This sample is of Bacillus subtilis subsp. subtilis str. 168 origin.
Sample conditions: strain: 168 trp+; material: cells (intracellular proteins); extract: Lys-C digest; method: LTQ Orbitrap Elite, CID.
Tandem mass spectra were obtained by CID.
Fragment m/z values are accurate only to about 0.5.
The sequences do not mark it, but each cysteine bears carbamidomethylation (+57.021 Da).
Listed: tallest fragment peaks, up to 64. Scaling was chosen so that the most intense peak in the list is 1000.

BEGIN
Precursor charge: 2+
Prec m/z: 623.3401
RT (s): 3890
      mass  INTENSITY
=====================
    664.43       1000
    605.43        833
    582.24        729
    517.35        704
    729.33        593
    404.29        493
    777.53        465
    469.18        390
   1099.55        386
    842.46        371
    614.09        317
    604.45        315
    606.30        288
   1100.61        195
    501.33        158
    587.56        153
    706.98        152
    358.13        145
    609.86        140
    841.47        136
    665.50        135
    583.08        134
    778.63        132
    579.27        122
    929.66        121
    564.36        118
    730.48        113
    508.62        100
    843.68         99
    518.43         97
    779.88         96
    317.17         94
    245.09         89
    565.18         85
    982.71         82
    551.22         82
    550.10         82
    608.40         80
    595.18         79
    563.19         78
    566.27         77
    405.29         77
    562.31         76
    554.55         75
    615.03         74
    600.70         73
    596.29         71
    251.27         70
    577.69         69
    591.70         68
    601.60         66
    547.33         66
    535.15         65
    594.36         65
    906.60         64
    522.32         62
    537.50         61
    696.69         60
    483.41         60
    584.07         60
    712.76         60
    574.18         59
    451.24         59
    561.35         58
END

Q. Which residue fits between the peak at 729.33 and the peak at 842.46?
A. The match is leucine or isoleucine (L/I): gap 113.13, residue mass 113.08.

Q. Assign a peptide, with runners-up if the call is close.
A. [Gln->pyro-Glu]-QIDELFLSAVK
Match confidence: 0.99
Not ruled out: nothing close

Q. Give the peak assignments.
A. {"317.17": "y3", "404.29": "y4", "405.29": "y4 iso1", "451.24": "b4-H2O", "469.18": "b4", "517.35": "y5", "518.43": "y5 iso1", "564.36": "b5-H2O", "582.24": "b5", "583.08": "b5 iso1", "614.09": "precursor-H2O(2+)", "664.43": "y6", "665.50": "y6 iso1", "729.33": "b6", "730.48": "b6 iso1", "777.53": "y7", "778.63": "y7 iso1", "842.46": "b7", "906.60": "y8", "1099.55": "b10", "1100.61": "b10 iso1"}

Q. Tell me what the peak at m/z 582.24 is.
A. m/z 582.24 is due to b5, that is, the first 5 residues (QIDEL), charge 1+.

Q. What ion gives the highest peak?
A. m/z 664.43 is assigned as y6, that is, the last 6 residues (FLSAVK), charge 1+.